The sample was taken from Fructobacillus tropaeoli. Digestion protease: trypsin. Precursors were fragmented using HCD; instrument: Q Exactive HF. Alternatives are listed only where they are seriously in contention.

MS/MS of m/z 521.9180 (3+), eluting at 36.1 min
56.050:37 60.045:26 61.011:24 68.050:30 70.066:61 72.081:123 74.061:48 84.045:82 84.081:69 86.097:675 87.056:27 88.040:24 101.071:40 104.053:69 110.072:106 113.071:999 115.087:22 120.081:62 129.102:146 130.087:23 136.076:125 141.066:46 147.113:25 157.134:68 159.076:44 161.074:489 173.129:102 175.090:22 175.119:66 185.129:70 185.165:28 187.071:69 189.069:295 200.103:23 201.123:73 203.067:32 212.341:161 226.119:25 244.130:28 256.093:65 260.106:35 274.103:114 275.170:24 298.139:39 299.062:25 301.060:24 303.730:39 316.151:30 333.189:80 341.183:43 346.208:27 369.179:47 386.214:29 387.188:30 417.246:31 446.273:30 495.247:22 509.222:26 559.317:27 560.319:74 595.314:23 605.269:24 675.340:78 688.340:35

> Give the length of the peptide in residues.
Its length is 15 residues.

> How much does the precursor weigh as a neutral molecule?
1562.732 Da = 3 × (m/z − 1.00728).

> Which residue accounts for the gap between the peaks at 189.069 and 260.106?
It works out to 71.037, which fits alanine (A) (residue mass 71.037).

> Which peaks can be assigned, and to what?
175.119 -> y1 +R, 333.189 -> y3 +SA, 446.273 -> y4 +L, 560.319 -> y5 +N, 675.340 -> y6 +D, 495.247 -> y9++ +ADK, 595.314 -> y11++ +SL, 688.340 -> y13++ +AD, 189.069 -> b2 +GM, 260.106 -> b3 +A, 161.074 -> a2, 256.093 -> internal ADS-H2O, 274.103 -> internal ADS, 298.139 -> internal DSL-H2O, 316.151 -> internal DSL, 387.188 -> internal ADSL, 60.045 -> immonium S, 84.081 -> immonium K-NH3, 86.097 -> immonium L/I, 87.056 -> immonium N, 88.040 -> immonium D, 104.053 -> immonium M

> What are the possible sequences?
GMADSLADKDNLSAR 0.99